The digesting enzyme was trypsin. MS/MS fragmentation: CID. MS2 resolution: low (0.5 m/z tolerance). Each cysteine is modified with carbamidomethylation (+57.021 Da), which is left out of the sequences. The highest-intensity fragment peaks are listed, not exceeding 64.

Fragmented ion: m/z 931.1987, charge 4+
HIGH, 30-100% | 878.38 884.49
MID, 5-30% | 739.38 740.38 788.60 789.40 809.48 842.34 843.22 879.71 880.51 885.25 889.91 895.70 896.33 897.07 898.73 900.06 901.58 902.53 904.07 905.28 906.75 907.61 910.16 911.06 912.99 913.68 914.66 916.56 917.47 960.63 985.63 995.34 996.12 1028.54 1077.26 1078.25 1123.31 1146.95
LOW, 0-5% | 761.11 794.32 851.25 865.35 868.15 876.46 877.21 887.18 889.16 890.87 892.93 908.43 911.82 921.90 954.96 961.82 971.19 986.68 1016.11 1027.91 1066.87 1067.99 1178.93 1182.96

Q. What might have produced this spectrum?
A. GMPAHFSDSAQTEACYHMLSRPQPAPDPLLLQR
Certainty: firm
Runners-up: none

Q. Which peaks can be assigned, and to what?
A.
739.38: y6
788.60: y20^3
843.22: b8
916.56: y16^2
995.34: b27^3

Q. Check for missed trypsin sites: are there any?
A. It has none.

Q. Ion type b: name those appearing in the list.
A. b8 and b27.

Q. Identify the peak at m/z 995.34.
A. Ion: b27^3. m/z: 995.34. Corresponds to the first 27 residues (GMPAHFSDSAQTEACYHMLSRPQPAPD), charge 3+.

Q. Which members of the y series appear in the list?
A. y6, y16 and y20.